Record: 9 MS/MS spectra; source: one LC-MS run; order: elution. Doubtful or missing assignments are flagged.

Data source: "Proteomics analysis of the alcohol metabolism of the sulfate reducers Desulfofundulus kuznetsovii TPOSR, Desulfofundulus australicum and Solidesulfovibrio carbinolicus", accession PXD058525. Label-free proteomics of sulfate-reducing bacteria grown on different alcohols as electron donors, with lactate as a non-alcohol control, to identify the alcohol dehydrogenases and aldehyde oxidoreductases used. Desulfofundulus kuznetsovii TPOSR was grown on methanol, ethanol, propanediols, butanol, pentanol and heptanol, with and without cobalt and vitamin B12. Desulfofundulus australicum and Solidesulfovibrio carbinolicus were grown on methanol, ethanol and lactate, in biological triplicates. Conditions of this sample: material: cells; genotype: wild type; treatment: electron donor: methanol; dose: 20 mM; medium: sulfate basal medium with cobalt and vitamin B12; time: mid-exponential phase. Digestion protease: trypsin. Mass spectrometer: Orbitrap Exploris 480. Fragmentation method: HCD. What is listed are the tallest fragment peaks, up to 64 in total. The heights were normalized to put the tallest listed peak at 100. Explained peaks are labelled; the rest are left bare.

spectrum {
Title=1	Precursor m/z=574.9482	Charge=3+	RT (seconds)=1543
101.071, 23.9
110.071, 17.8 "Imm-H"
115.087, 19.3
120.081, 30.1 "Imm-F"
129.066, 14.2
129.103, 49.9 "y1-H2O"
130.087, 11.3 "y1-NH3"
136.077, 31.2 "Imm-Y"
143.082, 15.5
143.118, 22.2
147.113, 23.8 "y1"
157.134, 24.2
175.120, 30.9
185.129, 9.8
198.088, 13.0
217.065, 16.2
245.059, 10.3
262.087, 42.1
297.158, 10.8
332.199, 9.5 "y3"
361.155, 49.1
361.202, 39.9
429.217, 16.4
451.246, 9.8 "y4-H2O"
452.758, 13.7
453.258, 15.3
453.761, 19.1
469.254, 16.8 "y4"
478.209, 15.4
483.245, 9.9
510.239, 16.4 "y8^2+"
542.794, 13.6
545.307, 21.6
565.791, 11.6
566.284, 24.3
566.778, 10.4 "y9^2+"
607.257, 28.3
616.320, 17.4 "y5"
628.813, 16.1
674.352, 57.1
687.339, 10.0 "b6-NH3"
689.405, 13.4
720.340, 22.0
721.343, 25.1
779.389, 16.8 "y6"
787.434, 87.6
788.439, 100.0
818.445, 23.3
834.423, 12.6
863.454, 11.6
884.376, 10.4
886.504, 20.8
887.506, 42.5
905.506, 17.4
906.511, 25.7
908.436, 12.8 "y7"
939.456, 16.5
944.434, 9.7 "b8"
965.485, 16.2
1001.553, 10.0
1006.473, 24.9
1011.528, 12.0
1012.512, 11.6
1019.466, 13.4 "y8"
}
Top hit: KFEEGLQ(-17.03)EYFHNAK (favoured)

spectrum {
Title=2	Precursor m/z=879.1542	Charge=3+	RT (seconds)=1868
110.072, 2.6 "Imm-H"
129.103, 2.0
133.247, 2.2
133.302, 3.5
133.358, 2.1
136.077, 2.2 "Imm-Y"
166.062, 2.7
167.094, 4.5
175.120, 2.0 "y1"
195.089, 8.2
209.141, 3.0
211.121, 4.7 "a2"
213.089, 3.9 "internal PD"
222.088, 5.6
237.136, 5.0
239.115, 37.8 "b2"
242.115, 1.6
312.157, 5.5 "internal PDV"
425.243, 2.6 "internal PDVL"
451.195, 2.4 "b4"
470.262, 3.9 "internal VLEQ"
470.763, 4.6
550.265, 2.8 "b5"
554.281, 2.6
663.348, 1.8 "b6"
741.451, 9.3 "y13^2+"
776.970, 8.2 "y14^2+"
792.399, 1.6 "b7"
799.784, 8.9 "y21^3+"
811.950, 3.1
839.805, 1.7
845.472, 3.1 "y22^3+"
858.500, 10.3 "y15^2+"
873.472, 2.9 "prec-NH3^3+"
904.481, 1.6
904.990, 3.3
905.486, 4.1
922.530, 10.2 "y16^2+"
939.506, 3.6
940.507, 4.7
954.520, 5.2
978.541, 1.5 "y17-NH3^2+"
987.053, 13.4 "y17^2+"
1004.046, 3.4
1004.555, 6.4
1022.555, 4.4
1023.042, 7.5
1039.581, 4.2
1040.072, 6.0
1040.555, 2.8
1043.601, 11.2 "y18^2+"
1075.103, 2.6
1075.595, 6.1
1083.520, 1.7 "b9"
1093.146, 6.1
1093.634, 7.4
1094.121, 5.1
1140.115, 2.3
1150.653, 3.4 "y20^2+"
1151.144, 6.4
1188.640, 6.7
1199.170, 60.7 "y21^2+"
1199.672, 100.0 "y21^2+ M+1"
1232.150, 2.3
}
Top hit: THPDVLEQYAPYGLTK(+42.05)PIPANLR (outside chance)

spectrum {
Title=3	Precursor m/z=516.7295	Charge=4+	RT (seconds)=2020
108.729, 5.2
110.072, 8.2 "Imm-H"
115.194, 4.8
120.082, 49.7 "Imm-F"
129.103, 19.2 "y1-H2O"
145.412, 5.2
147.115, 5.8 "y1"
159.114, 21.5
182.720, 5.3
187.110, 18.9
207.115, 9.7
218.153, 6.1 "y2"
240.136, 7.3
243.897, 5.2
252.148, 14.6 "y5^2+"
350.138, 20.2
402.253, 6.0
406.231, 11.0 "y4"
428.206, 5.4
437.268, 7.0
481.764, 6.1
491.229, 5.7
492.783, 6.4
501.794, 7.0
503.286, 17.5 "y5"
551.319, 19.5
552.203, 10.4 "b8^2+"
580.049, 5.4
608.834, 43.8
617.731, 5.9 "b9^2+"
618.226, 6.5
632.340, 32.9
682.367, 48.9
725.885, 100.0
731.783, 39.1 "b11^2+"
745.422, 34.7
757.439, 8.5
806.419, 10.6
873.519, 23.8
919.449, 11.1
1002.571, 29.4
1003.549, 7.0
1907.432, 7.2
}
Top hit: FFEHNFQDMLDVPSTAK with a potassium ion in place of a proton (+37.956 Da); the site is not settled (uncertain)

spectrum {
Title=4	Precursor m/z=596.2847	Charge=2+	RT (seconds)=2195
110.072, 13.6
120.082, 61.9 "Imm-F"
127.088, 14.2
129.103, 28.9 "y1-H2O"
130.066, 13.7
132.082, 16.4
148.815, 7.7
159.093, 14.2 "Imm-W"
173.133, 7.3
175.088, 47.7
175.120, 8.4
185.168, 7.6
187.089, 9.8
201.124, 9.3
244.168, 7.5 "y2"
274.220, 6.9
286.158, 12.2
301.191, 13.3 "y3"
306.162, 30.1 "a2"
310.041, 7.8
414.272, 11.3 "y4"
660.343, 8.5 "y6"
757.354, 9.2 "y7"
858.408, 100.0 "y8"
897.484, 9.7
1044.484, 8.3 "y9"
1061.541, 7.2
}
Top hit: FWTD(-18.01)MDLGPK (favoured); FWT(-18.01)DMDLGPK (outside chance)
Same sequence; the site is what is uncertain.
From protein: Heterodisulfide reductase subunit C (C3Y92_00555, A0A4P6HL63); Residues: 144-153

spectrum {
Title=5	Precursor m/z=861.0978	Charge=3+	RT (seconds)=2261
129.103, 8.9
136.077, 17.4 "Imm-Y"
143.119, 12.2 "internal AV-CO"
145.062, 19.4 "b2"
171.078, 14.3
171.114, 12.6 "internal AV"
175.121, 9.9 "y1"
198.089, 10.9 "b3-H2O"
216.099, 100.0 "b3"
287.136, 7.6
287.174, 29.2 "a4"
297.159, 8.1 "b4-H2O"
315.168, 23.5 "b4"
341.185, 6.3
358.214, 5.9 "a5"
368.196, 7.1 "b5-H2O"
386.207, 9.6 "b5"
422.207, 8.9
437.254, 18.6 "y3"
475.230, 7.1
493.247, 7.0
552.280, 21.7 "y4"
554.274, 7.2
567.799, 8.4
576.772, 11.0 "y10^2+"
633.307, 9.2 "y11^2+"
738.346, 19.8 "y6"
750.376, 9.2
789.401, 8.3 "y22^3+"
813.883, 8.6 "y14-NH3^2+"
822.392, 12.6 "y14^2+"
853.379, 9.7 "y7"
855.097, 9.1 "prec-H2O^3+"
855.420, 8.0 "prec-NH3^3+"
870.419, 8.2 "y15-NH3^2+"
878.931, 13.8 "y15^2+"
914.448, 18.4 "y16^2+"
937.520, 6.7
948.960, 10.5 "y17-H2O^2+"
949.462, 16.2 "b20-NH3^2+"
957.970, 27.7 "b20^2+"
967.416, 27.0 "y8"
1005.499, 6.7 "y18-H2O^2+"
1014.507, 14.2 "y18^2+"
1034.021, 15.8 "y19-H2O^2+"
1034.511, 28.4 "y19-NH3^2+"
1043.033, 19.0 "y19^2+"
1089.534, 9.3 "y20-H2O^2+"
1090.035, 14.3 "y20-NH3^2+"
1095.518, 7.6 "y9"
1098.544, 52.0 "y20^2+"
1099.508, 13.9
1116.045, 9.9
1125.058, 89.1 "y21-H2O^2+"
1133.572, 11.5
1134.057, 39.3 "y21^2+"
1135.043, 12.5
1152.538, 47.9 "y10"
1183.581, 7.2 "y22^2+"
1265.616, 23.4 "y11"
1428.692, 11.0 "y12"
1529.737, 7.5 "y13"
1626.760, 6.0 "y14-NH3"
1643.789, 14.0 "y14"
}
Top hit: SGAVAQ(-17.03)GLSAINTYLGKNDADDYVR (favoured)

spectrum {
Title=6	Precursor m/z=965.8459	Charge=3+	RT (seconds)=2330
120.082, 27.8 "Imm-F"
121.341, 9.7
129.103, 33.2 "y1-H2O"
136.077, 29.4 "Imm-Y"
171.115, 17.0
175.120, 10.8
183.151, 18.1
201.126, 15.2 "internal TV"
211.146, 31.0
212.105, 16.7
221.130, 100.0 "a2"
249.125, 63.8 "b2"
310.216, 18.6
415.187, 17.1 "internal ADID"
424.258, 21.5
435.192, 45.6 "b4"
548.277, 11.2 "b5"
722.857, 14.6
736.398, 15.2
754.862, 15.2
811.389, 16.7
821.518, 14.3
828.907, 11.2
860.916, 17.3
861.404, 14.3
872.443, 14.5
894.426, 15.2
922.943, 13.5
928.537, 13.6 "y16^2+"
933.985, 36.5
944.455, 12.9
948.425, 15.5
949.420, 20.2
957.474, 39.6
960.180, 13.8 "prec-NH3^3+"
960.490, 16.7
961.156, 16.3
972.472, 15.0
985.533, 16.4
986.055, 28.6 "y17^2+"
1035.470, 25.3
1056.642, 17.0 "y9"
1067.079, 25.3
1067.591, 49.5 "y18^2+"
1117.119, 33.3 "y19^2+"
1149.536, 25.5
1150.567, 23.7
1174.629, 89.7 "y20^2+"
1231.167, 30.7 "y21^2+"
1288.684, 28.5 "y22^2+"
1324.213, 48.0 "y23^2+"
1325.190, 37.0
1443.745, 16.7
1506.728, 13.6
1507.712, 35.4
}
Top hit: TFADIDVYDIN(+0.98)LNTKDPEKIIETVK (uncertain); TFADIDVYDINLN(+0.98)TKDPEKIIETVK (outside chance)
Same sequence; the site is what is uncertain.

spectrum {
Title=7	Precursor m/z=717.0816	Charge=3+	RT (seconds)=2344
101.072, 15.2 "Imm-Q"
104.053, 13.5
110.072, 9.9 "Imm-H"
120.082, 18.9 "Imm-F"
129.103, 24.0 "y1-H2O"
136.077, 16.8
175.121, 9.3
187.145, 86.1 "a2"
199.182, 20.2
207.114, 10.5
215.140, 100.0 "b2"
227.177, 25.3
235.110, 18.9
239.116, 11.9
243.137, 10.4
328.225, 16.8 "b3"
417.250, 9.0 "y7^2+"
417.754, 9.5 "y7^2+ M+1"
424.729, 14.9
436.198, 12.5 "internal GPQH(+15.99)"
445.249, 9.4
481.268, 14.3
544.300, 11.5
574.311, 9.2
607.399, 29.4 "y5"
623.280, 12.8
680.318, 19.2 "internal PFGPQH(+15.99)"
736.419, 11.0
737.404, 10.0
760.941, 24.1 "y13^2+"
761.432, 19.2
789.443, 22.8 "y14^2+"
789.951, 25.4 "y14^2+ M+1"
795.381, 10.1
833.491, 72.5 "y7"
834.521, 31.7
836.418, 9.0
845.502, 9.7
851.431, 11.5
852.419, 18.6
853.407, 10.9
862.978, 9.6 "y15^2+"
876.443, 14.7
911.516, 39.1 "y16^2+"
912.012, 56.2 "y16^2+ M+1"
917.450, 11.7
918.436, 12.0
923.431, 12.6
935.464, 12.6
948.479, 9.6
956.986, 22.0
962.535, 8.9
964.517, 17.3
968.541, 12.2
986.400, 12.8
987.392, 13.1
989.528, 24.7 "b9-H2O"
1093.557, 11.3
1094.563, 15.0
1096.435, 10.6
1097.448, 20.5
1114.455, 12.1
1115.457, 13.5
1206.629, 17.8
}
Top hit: TILPFGPQH(+15.99)PVLPEPLHLK (outside chance); TILPFGP(+15.99)QHPVLPEPLHLK (outside chance); TILPFGPQHP(+15.99)VLPEPLHLK (outside chance)
Same sequence; the site is what is uncertain.

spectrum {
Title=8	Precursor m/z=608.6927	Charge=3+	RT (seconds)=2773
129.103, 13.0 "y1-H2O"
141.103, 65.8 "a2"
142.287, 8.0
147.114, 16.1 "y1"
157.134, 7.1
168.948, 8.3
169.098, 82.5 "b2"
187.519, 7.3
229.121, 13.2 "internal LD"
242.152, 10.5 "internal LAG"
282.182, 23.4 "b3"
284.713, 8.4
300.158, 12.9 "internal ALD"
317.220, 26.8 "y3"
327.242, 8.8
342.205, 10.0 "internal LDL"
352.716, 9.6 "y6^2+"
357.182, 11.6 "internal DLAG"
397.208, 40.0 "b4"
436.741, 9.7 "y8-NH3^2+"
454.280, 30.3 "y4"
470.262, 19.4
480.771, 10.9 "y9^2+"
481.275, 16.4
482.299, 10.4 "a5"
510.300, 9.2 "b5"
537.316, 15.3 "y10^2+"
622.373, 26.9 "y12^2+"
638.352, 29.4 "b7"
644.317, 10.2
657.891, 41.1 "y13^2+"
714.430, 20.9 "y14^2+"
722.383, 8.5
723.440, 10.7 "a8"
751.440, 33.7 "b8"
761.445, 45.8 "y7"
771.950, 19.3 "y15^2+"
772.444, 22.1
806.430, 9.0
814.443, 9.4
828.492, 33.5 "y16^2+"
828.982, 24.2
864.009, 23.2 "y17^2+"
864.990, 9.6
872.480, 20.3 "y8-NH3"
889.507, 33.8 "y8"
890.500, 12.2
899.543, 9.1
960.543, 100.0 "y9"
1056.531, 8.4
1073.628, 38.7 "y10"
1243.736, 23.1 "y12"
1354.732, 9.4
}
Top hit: PALDLAGLIAQGHIHGLK (secure)
Mods: none; Bond coverage: 15 of 17; From protein: Hydroxylamine reductase (hcp, A0A4P6I3Q1); Residues: 112-129; Specificity: one end was not made by the enzyme

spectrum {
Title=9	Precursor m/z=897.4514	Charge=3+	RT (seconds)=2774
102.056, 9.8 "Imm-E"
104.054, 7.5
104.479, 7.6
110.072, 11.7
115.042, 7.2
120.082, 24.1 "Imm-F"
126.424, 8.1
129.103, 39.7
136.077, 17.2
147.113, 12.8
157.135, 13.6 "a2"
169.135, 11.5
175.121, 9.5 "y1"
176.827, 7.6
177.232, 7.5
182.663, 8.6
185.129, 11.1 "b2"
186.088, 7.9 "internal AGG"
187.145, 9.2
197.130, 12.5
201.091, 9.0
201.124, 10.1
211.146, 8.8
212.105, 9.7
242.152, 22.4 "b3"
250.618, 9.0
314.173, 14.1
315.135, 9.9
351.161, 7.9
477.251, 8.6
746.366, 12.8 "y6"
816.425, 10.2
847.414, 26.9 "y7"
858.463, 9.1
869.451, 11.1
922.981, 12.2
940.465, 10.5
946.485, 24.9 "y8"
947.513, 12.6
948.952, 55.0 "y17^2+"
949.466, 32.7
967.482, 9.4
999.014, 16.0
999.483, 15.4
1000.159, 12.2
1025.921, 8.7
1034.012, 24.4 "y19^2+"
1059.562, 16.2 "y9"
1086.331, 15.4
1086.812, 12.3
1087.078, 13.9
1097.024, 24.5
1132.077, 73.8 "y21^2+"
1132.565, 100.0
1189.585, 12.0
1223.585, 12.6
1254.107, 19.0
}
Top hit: LAGGEPVAVPSSPENGFLVTVEDLDR with a sodium ion in place of a proton (+21.982 Da); the site is not settled (uncertain)